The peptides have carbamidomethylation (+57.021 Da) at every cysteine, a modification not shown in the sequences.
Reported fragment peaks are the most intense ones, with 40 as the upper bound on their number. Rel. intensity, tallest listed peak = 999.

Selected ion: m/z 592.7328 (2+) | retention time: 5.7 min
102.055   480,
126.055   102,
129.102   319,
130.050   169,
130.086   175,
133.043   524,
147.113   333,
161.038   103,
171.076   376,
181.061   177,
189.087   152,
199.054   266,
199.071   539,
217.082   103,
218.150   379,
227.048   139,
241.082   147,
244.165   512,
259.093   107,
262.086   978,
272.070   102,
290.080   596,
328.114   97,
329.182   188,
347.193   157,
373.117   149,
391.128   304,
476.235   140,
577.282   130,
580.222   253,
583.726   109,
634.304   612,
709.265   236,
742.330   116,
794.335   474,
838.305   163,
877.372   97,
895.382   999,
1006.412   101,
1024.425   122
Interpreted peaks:
147.113 → y1+ +K
218.150 → y2+ +A
347.193 → y3+ +E
476.235 → y4+ +E
577.282 → y5+ +T
634.304 → y6+ +G
794.335 → y7+ +C
895.382 → y8+ +T
1024.425 → y9+ +E
290.080 → b2+ +CE
391.128 → b3+ +T
129.102 → y1-H2O+
130.086 → y1-NH3+
329.182 → y3-H2O+
877.372 → y8-H2O+
1006.412 → y9-H2O+
272.070 → b2-H2O+
373.117 → b3-H2O+
133.043 → a1+
262.086 → a2+
583.726 → precursor-H2O++
241.082 → int EE-H2O
259.093 → int EE
102.055 → imm(E)
ID: CETCGTEEAK [confident, 99%]
Modified residues: only the fixed ones
Calculated mass: 1183.4485 Da
Bond coverage: 9 of 9
From protein: Box C/D snoRNA protein 1 (ZNHIT6, Q9NWK9)
Residues: 220-229
Neutral mass: 1183.451 Da
Residues whose order the peaks leave open: none

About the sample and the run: The origin of the sample is Homo sapiens. The sample: strain: HEK293; material: cells; extract: total proteome; method: SILAC labelling; fraction: 04. Cleaved with trypsin. Ion dissociation was performed by HCD.